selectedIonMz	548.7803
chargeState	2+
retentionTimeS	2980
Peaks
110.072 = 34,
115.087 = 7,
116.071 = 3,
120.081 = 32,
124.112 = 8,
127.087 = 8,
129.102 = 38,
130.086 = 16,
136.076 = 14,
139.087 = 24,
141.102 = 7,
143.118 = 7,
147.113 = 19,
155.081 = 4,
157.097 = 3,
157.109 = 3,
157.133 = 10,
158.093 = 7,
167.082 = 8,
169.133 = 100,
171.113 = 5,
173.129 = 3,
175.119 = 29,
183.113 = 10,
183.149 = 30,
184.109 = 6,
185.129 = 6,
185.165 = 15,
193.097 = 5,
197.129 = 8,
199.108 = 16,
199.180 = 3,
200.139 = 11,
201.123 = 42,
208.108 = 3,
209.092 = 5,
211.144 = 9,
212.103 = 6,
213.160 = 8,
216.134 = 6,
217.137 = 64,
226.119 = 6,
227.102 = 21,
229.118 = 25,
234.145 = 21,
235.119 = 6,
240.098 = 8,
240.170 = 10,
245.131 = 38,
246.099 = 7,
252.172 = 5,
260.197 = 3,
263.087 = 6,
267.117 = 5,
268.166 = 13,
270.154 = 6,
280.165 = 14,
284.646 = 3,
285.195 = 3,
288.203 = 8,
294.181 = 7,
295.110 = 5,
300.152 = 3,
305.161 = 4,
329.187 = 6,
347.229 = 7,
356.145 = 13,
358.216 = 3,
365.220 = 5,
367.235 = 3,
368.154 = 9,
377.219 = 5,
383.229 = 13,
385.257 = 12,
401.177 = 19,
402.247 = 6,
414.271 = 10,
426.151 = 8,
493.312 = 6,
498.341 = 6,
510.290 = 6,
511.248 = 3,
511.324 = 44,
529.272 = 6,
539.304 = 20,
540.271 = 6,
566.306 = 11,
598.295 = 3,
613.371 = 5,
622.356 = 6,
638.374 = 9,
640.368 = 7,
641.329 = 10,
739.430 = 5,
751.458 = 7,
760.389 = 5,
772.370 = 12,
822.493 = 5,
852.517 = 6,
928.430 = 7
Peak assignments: y1-H2O 129.10, y2 234.15, y1 147.11, y1-NH3 130.09, Imm-Y 136.08, y6 772.37, y5 641.33, y3 347.23, y4 510.29, y2-H2O 216.13, a2 184.11, b2 212.10, precursor-NH3^2+ 540.27
Proposed peptide: (+57.02)-GPLMMYISK
Confidence in the match: 0.40
Close rivals: anything else (confidence 0.60)

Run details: Species: Homo sapiens. Sample conditions: strain: HEK293T; material: cells; treatment: RAD52-FLAG bait; extract: anti-FLAG immunoprecipitation. Enzyme: trypsin. The mass spectrometer used was Q Exactive, with HCD as the fragmentation method.